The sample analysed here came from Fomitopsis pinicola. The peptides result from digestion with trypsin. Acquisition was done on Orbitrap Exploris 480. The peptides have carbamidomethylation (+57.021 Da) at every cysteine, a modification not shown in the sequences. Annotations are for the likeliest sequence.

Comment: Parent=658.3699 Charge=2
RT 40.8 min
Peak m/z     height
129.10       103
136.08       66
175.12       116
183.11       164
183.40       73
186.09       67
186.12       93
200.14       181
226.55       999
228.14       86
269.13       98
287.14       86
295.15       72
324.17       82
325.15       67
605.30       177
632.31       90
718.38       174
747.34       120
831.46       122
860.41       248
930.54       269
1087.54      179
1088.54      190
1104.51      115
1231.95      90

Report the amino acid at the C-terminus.
Arginine, R.

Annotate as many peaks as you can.
930.54 is y10 | 605.30 is y7 | 718.38 is y8 | 831.46 is y9 | 175.12 is y1 | 269.13 is b3-18 | 287.14 is b3 | 186.09 is b2

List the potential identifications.
GQTVVIIGTGASGR (0.99)